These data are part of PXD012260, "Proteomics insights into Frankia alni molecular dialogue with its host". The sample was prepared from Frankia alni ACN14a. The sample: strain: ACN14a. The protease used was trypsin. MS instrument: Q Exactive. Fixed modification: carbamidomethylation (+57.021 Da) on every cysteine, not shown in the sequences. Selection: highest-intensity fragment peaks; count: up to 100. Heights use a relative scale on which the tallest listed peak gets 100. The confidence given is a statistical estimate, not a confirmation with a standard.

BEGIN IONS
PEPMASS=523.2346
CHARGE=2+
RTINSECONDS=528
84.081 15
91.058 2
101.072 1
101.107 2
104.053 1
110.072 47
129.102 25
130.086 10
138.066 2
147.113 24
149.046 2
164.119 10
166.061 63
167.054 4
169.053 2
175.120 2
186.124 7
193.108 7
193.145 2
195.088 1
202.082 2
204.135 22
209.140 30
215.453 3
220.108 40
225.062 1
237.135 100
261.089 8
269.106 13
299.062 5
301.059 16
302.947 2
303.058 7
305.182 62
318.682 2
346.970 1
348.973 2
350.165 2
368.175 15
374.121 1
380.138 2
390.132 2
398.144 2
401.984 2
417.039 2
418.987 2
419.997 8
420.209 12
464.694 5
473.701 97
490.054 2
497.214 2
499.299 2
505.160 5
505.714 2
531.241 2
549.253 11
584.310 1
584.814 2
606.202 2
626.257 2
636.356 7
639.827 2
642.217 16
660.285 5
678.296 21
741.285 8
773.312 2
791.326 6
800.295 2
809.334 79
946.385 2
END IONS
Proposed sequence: VHMEEDTGK
Probability correct: 0.99
Modifications: none | Chemical formula: C42H68N12O17S | Protein's organism: Frankia alni | Measured neutral mass: 1044.455 Da
Peak assignments: imm(K-NH3) 84.08, imm(K) 101.11, imm(M) 104.05, imm(H) 110.07, y1-H2O 129.10, y1-NH3 130.09, y1 147.11, y2-H2O 186.12, y2 204.14, a2 209.14, b2 237.14, internal ME 261.09, internal HM 269.11, y3 305.18, b3-H2O 350.17, b3 368.18, internal EED 374.12, internal MEE 390.13, y4 420.21, y8-H2O++ 464.69, y8++ 473.70, b4 497.21, internal MEED 505.16, y5-H2O 531.24, y5 549.25, b5 626.26, y6-H2O 660.29, y6 678.30, b6 741.29, y7-H2O 791.33, y7 809.33, y8 946.39